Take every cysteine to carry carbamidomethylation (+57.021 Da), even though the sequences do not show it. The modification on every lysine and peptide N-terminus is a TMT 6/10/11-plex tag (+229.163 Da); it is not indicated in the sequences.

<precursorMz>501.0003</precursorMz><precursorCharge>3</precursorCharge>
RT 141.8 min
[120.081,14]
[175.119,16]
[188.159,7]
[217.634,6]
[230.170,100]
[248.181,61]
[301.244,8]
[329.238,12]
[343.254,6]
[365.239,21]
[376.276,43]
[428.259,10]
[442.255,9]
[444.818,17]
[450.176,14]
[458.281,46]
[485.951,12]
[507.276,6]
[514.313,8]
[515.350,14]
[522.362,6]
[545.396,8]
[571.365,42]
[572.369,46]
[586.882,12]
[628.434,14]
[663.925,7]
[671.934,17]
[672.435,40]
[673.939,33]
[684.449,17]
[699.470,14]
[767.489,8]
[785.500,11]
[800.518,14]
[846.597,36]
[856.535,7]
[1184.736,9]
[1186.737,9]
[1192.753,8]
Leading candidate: VEILTALRK (0.99)
Formula: C63[13C]8H127N15[15N]2O17
Calculated mass: 1499.9805 Da
Error: -0.9 ppm
Matched intensity: 47%
Bonds covered: 7 of 8
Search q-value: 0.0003
Source protein: Protein LZIC (LZIC, Q8WZA0)
Location: 132-140
Protein's organism: Homo sapiens
Residues the ladder does not order: L7-R8
Fragment matches: 230.170 [whole tag]; 301.244 [a1]; 329.238 [b1]; 376.276 [y1]; 458.281 [b2]; 515.350 [y2-NH3]; 522.362 [y7^2]; 571.365 [b3]; 586.882 [y8^2]; 628.434 [y3-NH3]; 684.449 [b4]; 699.470 [y4-NH3]; 767.489 [b5-H2O]; 785.500 [b5]; 800.518 [y5-NH3]; 856.535 [b6]

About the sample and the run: Sampled organism(s): Homo sapiens. Sample details: material: lung tissue; clinical group: never-smoker lung adenocarcinoma without EGFR or ALK alteration; extract: tryptic peptides, high-pH reversed-phase fraction, global proteome; fraction: 6. The digest was prepared with trypsin. Acquired on Q Exactive with HCD.